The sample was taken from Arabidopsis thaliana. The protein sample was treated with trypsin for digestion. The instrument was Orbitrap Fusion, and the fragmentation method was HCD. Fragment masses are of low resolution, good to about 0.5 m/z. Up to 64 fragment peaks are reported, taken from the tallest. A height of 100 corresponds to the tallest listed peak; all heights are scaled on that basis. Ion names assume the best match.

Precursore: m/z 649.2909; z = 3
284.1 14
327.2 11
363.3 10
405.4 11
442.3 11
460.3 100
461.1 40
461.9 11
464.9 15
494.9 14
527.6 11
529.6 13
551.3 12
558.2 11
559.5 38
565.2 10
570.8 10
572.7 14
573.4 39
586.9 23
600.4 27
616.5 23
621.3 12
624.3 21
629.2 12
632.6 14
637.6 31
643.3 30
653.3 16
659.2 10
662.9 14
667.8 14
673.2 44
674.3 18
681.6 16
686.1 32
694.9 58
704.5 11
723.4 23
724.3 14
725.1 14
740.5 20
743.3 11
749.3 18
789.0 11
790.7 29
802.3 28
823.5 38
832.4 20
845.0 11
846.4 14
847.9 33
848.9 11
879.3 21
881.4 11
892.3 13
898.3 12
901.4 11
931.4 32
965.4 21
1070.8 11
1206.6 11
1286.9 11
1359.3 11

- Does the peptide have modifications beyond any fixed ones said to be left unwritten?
  Yes. To report: oxidation on M4.

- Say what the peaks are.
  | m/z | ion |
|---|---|
| 363.3 | y3 |
| 460.3 | y4 |
| 559.5 | y5 |
| 616.5 | y6 |
| 673.2 | y7 |
| 802.3 | y8 |
| 931.4 | y9 |
| 749.3 | y13^2 |
| 879.3 | y15^2 |
| 586.9 | y15^3 |
| 723.4 | b6 |
| 572.7 | b9^2 |
| 637.6 | b10^2 |
| 442.3 | y4-H2O |
| 461.1 | y4+i |
| 674.3 | y7+i |
| 724.3 | b6+i |

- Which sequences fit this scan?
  {"STLM(ox)HHYEEEGGVPSEK": 0.99}

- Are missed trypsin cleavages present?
  None present.

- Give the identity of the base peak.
  The signal at m/z 460.3 is annotated y4: the last 4 residues (PSEK), charge 1+.